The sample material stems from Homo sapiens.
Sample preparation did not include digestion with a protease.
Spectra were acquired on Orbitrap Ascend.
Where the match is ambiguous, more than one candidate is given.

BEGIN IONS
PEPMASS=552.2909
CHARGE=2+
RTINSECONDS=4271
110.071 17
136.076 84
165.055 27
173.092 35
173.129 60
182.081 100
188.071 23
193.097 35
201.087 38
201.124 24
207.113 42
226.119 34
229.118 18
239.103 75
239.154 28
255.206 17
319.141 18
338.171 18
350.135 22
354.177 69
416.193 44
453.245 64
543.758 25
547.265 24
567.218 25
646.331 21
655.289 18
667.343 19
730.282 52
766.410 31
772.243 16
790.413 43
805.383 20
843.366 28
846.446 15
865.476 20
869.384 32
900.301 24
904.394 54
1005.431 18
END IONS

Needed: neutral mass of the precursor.
Take the m/z, subtract 1.00728, multiply what remains by 2, and you get 1102.567 Da.

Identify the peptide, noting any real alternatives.
#1 AEIPQQVVGY - near certain, 99%

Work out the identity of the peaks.
182.081 → y1
136.076 → Imm-Y
239.103 → y2
354.177 → PQQ internal
453.245 → PQQV internal
790.413 → y7
201.087 → b2
173.092 → a2
766.410 → b7
865.476 → b8
667.343 → b6
338.171 → y3

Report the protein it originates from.
Copine-3 (CPNE3, O75131), residues 509 to 518.

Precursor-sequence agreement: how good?
The computed m/z is 552.2902; the error is therefore +1.2 ppm.

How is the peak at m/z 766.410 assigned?
At m/z 766.410 the ion is b7, which denotes the first 7 residues (AEIPQQV), charge 1+.

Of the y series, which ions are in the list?
y1, y2, y3 and y7.